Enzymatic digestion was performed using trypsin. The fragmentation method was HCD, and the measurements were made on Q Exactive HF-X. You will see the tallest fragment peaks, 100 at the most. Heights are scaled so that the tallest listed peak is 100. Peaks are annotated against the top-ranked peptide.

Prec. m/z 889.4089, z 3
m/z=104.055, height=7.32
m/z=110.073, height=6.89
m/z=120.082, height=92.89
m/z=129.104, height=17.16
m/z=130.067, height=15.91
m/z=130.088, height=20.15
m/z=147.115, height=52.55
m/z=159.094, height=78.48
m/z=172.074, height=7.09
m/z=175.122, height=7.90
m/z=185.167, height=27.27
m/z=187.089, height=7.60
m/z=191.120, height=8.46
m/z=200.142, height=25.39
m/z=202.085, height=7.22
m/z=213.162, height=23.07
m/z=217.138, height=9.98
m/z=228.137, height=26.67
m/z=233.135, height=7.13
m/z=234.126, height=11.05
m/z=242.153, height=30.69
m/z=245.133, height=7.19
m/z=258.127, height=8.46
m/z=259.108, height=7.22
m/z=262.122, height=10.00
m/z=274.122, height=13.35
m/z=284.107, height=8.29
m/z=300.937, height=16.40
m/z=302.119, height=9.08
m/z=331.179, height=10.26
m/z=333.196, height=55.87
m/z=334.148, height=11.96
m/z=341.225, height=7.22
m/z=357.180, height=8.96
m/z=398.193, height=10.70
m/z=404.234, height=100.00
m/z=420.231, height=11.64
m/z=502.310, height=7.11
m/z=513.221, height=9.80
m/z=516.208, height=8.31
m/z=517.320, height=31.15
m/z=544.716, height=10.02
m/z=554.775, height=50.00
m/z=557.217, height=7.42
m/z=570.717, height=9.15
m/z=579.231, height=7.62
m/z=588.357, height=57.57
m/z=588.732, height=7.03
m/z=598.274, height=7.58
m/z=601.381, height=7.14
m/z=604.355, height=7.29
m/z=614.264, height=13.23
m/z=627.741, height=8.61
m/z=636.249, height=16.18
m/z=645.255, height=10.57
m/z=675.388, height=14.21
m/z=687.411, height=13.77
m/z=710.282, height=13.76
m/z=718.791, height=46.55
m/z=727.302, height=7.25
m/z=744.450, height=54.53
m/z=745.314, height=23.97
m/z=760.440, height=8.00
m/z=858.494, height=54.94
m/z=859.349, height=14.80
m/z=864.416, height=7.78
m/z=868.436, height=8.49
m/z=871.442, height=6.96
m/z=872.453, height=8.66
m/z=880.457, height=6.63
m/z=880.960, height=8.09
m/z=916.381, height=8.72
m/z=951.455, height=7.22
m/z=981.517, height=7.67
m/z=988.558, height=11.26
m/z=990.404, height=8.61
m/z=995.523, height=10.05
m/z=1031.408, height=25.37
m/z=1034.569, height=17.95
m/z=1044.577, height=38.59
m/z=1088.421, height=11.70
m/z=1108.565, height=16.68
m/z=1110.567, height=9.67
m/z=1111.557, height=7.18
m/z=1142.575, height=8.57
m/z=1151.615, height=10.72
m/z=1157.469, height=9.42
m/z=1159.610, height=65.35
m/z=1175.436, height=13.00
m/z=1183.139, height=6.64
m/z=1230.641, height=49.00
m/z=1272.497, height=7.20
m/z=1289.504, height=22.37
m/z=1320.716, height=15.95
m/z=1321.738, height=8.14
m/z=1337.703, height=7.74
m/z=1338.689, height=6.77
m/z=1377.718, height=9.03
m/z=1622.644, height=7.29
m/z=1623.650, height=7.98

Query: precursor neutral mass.
2665.205 Da, calculated as (m/z − 1.00728) × 3.

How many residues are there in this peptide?
24 residues.

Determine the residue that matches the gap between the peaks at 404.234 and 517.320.
The distance between the peaks is 113.086, which fits the residue mass of leucine or isoleucine (L/I), 113.084.

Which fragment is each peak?
147.115 -> y1+ | 333.196 -> y2+ | 404.234 -> y3+ | 517.320 -> y4+ | 588.357 -> y5+ | 744.450 -> y7+ | 858.494 -> y8+ | 1044.577 -> y9+ | 1159.610 -> y10+ | 1230.641 -> y11+ | 1377.718 -> y12+ | 398.193 -> b3+ | 513.221 -> b4+ | 614.264 -> b5+ | 745.314 -> b6+ | 859.349 -> b7+ | 916.381 -> b8+ | 1031.408 -> b9+ | 516.208 -> b9++ | 1088.421 -> b10+ | 544.716 -> b10++ | 1289.504 -> b12+ | 645.255 -> b12++ | 718.791 -> b13++ | 1622.644 -> b15+ | 990.404 -> b18++ | 129.104 -> y1-H2O+ | 130.088 -> y1-NH3+ | 1142.575 -> y10-NH3+ | 727.302 -> b6-H2O+ | 1157.469 -> b11-H2O+ | 579.231 -> b11-H2O++ | 1272.497 -> b12-NH3+ | 636.249 -> b12-H2O++ | 710.282 -> b13-NH3++ | 233.135 -> a2+ | 172.074 -> internal NG | 202.085 -> internal SN | 228.137 -> internal GVA | 234.126 -> internal NF-CO | 258.127 -> internal AW | 259.108 -> internal GSN | 262.122 -> internal NF | 274.122 -> internal DW-CO | 302.119 -> internal DW | 341.225 -> internal GVAI | 104.055 -> imm. M | 110.073 -> imm. H | 120.082 -> imm. F | 159.094 -> imm. W | 1623.650 -> b15+ 13C

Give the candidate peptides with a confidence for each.
M(+15.99)IHDTMNGDGSNFADWNGVAIAWK
Assignment confidence: 95%